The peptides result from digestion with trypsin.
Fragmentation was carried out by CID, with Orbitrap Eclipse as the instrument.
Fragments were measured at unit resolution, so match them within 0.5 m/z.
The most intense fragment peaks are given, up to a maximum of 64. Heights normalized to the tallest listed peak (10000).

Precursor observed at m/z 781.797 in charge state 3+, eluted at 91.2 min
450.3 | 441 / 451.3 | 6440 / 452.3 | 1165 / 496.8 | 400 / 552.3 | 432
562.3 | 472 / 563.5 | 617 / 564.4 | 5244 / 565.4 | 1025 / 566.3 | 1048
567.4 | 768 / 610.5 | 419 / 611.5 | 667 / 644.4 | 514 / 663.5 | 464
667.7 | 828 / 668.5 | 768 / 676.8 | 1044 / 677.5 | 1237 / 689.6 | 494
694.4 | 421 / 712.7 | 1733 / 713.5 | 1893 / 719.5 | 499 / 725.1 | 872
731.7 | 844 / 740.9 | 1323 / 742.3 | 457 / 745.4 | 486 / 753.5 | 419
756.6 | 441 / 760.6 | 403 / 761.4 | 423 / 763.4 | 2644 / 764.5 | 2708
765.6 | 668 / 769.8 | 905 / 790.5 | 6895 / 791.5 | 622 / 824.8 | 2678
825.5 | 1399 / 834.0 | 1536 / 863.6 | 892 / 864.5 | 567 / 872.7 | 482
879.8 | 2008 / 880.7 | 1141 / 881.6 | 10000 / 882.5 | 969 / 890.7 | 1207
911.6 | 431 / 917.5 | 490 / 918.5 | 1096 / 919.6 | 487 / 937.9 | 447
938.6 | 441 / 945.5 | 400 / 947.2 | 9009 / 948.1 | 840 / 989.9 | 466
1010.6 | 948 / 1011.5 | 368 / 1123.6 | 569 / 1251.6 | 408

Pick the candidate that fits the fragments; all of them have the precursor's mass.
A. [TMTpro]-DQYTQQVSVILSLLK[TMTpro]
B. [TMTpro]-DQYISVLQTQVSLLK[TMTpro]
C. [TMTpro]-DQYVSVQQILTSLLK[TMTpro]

B, that is, [TMTpro]-DQYISVLQTQVSLLK[TMTpro]. Matched b and y ion counts: 4 for A, 14 for B and 5 for C.

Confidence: 0.99
Fragment annotation:
451.3 → y1
452.3 → y1 isotope
562.3 → b7++
564.4 → y2
565.4 → y2 isotope
667.7 → y9++
676.8 → b9++
677.5 → y3
740.9 → b10++
760.6 → y11++
764.5 → y4
765.6 → y4 isotope
790.5 → b11++
834.0 → b12++
863.6 → y5
864.5 → y5 isotope
881.6 → b13-H2O++
890.7 → b13++
911.6 → b5
947.2 → b14++
1010.6 → b6
1011.5 → b6 isotope
1123.6 → b7
1251.6 → b8